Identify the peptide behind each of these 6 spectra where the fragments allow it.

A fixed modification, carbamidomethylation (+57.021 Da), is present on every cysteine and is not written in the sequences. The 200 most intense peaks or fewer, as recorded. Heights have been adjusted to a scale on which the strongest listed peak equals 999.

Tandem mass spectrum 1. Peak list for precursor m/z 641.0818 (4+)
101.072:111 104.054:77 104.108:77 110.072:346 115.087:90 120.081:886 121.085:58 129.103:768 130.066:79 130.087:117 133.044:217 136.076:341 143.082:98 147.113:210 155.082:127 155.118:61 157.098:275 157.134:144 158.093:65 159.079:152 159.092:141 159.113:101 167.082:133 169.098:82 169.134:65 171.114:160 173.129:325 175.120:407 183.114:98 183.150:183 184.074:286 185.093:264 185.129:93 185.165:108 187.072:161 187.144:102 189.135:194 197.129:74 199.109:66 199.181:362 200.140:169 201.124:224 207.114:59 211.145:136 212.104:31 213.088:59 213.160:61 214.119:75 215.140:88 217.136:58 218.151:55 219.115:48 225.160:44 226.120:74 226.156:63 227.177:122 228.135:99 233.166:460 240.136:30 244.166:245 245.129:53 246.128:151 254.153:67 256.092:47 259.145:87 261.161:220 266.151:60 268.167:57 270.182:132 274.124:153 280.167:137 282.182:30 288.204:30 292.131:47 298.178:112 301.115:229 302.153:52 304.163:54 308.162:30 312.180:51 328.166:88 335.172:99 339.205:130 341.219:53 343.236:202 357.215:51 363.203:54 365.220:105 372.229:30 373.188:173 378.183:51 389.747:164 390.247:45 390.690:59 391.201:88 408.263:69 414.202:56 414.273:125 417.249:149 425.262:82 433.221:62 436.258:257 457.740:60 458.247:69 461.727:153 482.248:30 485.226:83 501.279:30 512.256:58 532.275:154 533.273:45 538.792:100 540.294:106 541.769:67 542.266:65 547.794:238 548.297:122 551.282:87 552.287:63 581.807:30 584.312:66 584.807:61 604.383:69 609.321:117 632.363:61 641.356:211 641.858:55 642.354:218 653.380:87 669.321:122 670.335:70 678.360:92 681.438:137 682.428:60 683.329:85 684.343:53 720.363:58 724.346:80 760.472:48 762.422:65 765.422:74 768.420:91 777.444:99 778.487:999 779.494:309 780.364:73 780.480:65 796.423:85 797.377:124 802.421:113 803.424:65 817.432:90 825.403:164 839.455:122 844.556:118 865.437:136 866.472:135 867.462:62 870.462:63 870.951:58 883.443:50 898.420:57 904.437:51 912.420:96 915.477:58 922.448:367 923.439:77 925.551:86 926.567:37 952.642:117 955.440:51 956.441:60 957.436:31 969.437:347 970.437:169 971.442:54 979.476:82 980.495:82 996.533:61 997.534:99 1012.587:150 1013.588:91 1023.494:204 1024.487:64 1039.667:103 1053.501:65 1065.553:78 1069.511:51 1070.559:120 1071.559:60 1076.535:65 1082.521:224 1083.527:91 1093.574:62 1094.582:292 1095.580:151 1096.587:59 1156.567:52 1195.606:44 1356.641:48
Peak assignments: no assignments
Peptide: no reliable match
Neutral mass: 2560.298 Da

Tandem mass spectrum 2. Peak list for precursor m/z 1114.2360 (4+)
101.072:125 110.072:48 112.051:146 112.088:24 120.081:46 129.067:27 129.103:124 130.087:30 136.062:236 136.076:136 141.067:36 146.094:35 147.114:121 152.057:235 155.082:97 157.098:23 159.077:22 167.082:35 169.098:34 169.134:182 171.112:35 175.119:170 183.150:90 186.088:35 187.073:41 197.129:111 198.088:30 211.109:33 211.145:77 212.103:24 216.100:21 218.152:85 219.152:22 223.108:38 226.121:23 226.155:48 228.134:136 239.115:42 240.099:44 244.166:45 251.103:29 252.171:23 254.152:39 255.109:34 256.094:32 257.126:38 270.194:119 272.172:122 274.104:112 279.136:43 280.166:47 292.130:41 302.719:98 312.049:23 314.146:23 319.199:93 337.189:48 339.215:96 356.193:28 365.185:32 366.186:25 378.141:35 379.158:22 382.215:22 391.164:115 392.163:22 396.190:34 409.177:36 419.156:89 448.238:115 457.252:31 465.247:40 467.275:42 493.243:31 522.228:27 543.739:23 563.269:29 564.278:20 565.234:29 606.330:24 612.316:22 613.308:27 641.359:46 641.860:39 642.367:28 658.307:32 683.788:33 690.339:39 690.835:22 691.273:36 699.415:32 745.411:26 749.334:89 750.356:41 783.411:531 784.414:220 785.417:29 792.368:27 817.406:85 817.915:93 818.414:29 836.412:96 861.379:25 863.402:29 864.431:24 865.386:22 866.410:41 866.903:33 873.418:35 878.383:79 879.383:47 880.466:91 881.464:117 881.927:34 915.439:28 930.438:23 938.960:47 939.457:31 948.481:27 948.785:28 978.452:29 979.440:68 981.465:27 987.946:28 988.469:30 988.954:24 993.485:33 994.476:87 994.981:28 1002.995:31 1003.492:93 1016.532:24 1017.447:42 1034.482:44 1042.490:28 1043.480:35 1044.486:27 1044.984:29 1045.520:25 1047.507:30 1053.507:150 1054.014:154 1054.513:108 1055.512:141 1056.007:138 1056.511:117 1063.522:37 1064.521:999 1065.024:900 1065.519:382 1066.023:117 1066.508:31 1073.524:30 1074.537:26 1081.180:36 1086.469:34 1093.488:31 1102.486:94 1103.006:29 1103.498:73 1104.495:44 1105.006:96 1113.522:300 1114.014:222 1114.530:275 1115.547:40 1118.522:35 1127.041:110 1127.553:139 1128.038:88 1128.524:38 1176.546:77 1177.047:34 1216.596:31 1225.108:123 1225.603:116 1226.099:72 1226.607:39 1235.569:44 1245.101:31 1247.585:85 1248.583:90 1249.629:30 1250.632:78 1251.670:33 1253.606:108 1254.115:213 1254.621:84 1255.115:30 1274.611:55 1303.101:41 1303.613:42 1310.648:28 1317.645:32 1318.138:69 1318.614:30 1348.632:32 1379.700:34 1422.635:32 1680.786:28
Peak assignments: no assignments
Peptide: not identified
Neutral mass: 4452.915 Da

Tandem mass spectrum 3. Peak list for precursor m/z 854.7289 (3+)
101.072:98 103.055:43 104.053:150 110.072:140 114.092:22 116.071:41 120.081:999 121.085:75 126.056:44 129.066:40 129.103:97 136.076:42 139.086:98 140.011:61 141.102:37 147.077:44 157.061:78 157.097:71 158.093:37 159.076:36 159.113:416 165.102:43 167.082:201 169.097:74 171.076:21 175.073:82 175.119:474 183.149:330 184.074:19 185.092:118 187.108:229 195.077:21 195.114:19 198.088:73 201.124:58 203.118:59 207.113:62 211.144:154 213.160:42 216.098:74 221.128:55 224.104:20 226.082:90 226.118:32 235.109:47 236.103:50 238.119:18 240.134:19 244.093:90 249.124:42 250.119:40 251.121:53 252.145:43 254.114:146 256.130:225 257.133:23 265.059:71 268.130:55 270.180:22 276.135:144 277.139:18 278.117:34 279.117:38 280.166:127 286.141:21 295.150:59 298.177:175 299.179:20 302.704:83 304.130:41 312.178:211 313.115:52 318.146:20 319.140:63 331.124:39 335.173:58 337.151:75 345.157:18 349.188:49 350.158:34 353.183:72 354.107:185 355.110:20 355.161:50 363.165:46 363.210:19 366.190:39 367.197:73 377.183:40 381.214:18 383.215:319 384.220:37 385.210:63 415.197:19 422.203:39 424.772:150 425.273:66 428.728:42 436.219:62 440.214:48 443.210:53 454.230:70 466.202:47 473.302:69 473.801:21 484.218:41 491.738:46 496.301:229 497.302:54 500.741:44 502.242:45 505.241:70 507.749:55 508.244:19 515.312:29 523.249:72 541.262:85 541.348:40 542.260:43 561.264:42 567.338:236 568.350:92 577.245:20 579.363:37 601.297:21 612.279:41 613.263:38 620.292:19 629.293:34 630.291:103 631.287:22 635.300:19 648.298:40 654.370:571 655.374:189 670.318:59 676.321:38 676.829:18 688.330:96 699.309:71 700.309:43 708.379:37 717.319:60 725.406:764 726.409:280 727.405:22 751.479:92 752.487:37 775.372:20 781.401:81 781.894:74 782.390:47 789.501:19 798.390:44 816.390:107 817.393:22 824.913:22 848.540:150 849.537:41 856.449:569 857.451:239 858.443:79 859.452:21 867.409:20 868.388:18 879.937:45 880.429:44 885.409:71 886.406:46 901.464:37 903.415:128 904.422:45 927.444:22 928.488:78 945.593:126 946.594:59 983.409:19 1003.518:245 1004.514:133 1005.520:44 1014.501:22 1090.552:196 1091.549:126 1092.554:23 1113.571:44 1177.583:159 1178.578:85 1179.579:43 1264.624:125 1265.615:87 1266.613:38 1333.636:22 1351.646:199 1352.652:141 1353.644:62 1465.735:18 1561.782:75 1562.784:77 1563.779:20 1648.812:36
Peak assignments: no assignments
Peptide: unidentified
Neutral mass: 2561.165 Da

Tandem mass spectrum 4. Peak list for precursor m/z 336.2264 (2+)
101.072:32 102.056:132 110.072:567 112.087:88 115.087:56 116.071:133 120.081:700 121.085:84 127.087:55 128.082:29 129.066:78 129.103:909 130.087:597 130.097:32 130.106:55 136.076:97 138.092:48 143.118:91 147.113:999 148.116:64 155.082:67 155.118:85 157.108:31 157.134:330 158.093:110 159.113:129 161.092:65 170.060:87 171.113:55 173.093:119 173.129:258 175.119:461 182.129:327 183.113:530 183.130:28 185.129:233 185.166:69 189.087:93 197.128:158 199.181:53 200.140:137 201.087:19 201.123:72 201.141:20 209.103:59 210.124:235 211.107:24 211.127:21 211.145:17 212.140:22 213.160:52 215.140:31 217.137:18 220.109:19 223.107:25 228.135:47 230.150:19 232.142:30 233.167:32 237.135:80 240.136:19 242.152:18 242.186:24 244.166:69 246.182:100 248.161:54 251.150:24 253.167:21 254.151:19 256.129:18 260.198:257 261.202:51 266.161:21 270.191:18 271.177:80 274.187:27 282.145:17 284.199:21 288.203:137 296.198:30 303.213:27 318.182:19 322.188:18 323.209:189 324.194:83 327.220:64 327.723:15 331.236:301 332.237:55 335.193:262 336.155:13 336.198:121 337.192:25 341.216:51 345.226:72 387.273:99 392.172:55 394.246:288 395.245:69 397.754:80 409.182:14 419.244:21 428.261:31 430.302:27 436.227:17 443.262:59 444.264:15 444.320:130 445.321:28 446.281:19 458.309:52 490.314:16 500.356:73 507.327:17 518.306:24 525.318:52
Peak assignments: 147.113 [y1+ +K]; 260.198 [y2+ +I]; 331.236 [y3+ +A]; 430.302 [y4+ +V]; 171.113 [b2+ +LG]; 242.152 [b3+ +A]; 341.216 [b4+ +V]; 129.103 [y1-H2O+]; 130.087 [y1-NH3+]; 242.186 [y2-H2O+]; 323.209 [b4-H2O+]; 394.246 [b5-H2O+]; 507.327 [b6-H2O+]; 143.118 [a2+]; 327.220 [prec-H2O++]; 228.135 [int(GAV)]; 284.199 [int(VAI)]; 130.106 [y1-H2O+ M+1]; 148.116 [y1+ M+1]; 261.202 [y2+ M+1]; 327.723 [prec-H2O++ M+1]; 332.237 [y3+ M+1]
Peptide: LGAVAIK
ID confidence: very low
Neutral mass: 670.438 Da

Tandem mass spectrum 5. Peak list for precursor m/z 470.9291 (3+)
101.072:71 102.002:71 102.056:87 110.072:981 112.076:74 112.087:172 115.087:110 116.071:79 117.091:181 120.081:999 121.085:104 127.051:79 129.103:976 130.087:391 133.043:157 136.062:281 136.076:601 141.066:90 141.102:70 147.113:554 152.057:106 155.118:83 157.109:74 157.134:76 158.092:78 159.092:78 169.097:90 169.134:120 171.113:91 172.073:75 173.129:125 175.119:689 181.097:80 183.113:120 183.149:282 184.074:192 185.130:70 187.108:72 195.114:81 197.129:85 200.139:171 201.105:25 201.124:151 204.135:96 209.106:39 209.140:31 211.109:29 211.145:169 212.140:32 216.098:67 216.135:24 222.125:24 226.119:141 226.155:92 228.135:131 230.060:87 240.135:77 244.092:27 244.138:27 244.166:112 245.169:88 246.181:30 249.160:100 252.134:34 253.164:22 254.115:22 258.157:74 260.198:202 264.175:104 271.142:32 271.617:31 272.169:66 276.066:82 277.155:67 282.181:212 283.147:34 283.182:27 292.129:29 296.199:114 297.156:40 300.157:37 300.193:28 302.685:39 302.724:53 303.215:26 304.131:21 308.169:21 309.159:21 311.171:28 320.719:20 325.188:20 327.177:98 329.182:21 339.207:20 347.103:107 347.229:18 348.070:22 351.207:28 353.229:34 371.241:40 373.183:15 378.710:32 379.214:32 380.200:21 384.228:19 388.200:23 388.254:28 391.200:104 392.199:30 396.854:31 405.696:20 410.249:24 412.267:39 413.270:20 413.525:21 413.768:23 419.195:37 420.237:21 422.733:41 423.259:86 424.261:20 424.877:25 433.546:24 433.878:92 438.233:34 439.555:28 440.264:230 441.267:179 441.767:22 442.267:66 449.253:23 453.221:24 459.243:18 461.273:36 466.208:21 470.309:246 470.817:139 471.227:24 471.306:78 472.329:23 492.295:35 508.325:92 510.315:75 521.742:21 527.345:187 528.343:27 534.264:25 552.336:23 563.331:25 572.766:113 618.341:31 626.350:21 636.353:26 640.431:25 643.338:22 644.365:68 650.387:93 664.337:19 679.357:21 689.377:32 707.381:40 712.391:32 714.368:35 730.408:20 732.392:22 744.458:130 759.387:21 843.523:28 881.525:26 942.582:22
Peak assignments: 147.113 [y1+ +K]; 260.198 [y2+ +I]; 384.228 [y7++]; 200.139 [b2+ +KA]; 391.200 [b7++]; 129.103 [y1-H2O+]; 130.087 [y1-NH3+]; 183.113 [b2-NH3+]; 296.199 [b3-NH3+]; 102.056 [Imm-E]; 110.072 [Imm-H]
Peptide: KALEDSHNGKAIK
ID confidence: very low
Also possible: LSGVGADRPGLGSPK [very low]
Neutral mass: 1409.765 Da

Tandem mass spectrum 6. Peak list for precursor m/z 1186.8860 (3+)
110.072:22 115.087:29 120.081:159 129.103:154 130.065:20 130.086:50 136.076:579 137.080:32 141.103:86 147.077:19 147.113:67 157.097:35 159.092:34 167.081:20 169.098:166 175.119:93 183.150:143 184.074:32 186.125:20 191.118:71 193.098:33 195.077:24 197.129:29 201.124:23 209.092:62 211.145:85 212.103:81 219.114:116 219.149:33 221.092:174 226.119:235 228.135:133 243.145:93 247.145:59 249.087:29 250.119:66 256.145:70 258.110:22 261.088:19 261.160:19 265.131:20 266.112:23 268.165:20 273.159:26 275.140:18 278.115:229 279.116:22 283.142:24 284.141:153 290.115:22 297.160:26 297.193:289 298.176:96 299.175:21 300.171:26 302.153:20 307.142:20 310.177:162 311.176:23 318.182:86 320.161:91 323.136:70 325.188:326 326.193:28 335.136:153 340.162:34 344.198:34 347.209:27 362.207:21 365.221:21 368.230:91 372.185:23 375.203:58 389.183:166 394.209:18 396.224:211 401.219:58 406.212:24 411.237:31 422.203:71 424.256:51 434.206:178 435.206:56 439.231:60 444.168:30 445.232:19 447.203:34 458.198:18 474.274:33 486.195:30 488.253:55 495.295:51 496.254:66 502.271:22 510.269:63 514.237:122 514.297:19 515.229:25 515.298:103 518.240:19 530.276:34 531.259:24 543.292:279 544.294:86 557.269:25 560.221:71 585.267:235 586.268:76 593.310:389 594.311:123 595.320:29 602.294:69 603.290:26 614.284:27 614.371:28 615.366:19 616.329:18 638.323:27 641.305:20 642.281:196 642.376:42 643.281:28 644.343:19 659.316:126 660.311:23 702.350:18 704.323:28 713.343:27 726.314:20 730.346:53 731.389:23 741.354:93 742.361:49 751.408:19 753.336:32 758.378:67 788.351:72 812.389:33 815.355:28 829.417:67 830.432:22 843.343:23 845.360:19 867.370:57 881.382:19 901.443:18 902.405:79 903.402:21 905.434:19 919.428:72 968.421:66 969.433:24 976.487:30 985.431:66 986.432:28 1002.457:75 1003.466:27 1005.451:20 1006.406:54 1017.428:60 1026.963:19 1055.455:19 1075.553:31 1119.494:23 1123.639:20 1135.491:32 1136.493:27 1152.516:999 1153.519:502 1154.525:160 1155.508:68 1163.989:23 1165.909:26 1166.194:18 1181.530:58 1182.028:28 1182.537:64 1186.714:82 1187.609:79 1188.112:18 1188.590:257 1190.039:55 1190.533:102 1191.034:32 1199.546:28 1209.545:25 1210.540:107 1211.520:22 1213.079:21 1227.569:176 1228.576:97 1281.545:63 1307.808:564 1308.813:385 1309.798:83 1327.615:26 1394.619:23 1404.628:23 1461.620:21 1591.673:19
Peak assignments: no assignments
Peptide: not identified
Neutral mass: 3557.636 Da

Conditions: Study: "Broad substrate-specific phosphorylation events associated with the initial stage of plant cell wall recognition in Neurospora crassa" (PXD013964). The sample analysed here came from Neurospora crassa. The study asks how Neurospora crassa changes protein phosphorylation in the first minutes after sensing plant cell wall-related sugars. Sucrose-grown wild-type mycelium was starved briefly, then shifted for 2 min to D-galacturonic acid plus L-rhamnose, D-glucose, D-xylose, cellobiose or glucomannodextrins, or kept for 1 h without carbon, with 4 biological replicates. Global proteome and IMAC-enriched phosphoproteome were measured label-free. The digestion used trypsin. Which instrument? Q Exactive.